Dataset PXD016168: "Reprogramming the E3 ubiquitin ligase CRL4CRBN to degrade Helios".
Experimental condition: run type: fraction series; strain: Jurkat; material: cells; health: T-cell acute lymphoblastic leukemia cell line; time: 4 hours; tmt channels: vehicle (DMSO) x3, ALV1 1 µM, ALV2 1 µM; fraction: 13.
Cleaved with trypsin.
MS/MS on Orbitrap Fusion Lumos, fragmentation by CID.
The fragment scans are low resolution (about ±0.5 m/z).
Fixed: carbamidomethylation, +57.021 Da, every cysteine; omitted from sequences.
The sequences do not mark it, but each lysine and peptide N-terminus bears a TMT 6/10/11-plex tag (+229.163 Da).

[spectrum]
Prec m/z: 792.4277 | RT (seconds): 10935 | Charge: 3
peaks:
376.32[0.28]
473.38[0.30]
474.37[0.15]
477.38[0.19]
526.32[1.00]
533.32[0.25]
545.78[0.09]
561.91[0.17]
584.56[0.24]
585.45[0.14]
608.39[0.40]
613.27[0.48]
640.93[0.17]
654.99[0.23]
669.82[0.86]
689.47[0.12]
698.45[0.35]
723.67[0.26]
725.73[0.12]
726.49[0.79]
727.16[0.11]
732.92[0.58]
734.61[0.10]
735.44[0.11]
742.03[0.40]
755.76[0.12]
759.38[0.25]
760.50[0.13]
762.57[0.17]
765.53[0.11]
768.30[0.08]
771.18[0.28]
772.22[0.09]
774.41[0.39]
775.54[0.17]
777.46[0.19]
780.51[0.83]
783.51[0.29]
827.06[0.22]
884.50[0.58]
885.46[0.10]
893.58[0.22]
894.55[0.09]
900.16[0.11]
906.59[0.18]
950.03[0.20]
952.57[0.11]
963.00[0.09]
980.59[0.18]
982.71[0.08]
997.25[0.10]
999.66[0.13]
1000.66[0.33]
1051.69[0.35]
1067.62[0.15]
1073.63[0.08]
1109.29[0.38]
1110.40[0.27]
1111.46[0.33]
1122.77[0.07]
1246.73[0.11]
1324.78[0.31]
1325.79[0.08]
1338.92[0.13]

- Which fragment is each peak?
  {"376.32": "y1+", "477.38": "y2+", "608.39": "y3+", "780.51": "y5+", "893.58": "y6+", "980.59": "y7+", "1067.62": "y8+", "1324.78": "y10+", "1051.69": "b4+", "526.32": "b4++", "1122.77": "b5+", "561.91": "b5++", "654.99": "b6++", "698.45": "b7++", "742.03": "b8++", "827.06": "b10++", "884.50": "b11++", "950.03": "b12++", "1000.66": "b13++", "689.47": "b7-H2O++", "894.55": "y6+ iso1", "1325.79": "y10+ iso1"}

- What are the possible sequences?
  YKWDAWSSLGDMTK
P(correct): 0.99
Other contenders: -

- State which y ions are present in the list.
  y1, y2, y3, y5, y6, y7, y8 and y10.